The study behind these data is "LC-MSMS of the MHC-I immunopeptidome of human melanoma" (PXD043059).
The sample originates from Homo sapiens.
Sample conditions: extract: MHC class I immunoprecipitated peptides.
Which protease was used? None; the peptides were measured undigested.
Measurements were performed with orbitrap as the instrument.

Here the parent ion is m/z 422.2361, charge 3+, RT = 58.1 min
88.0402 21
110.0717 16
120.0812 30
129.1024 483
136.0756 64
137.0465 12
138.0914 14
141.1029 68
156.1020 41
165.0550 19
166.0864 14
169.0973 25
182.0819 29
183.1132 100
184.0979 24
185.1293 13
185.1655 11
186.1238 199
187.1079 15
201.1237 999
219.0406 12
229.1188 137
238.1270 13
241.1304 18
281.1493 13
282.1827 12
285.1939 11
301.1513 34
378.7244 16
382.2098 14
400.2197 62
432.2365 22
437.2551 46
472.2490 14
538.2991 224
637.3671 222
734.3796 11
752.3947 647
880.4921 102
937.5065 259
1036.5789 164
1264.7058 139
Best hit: DLVGKDVTRVY 0.99
Mods: none | Molecular formula: C56H93N15O18 | Calculated mass: 1263.6823 Da | Mass error: +3.3 ppm | Backbone bonds with an ion: 9 of 10 | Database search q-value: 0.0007 | From protein: Transient receptor potential cation channel subfamily M member 1 (TRPM1, Q7Z4N2) | Position in protein: 179-189 | Protein's organism: Homo sapiens | Neutral mass: 1263.686 Da
Labelled peaks: 182.08 = y(1)+; 281.15 = y(2)+; 437.26 = y(3)+; 538.30 = y(4)+; 637.37 = y(5)+; 752.39 = y(6)+; 880.49 = y(7)+; 937.51 = y(8)+; 1036.58 = y(9)+; 229.12 = b(2)+; 734.38 = y(6)-H2O+; 432.24 = y(7)-NH3++; 88.04 = a(1)+; 201.12 = a(2)+; 186.12 = internal GK; 285.19 = internal VGK; 301.15 = internal GKD; 400.22 = internal VGKD; 472.25 = internal DVTR; 136.08 = Imm-Y